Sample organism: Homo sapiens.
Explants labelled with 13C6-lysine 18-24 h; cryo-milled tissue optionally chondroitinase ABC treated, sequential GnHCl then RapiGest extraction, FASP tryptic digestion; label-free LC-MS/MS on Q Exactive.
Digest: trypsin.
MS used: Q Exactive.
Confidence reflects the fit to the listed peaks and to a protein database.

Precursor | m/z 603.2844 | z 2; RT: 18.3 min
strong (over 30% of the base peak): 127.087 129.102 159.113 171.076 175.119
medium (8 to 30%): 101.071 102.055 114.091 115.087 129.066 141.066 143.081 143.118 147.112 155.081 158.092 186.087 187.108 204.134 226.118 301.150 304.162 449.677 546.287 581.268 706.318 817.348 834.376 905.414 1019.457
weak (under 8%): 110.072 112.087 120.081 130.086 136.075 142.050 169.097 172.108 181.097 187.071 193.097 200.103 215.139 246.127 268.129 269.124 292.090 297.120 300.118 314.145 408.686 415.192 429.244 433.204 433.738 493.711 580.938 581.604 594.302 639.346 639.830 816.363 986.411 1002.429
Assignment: SVNAQC(cam)IEER, probability 0.99
Mods: carbamidomethylation on C6 | Molecular formula: C47H80N16O19S | Mass error: +3.0 ppm | Protein match: Thrombospondin-4 (THBS4, P35443) | Residues: 433-442 | Species: Homo sapiens | Neutral mass: 1204.554 Da | Termini: one end was not made by the enzyme | Order not shown by the fragments: S1-V2
Identified fragments:
101.07 Imm-Q
102.06 Imm-E
112.09 Imm-R-NH3
158.09 y1-NH3+
159.11 a2+
169.10 b2-H2O+
172.11 internal AQ-CO
175.12 y1+
186.09 internal NA
187.11 b2+
200.10 internal AQ
301.15 b3+
304.16 y2+
314.15 internal NAQ
408.69 y6-H2O++
415.19 y3-H2O+
433.20 y3+
546.29 y4+
706.32 y5+
816.36 y6-H2O+
817.35 y6-NH3+
834.38 y6+
905.41 y7+
1002.43 y8-NH3+
1019.46 y8+